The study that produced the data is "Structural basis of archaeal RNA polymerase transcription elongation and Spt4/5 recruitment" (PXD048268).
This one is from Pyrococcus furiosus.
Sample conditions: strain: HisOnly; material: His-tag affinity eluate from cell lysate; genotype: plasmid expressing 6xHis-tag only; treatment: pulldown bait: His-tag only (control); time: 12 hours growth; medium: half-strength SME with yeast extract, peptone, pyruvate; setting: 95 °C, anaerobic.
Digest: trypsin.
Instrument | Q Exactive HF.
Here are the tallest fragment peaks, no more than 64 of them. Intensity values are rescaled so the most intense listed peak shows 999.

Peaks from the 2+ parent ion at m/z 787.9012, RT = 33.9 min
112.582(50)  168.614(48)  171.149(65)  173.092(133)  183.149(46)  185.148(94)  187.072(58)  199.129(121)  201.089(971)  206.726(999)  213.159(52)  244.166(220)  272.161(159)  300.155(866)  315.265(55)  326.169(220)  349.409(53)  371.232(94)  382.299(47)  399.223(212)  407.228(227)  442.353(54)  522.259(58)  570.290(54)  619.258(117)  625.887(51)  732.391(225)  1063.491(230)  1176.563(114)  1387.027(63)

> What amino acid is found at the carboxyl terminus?
Lysine, written K.

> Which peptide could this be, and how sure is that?
AEVVISDEPIDYPK (confidence 99%)

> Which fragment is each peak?
173.092 a2+ | 201.089 b2+ | 213.159 int(VI) | 244.166 y2+ | 272.161 a3+ | 300.155 b3+ | 326.169 int(PID) | 399.223 b4+ | 407.228 y3+ | 522.259 y4+ | 732.391 y6+ | 1063.491 y9+

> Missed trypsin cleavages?
Missed cleavages: none.

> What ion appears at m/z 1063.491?
Peak m/z 1063.491 -> y9+: the last 9 residues (SDEPIDYPK), charge 1+.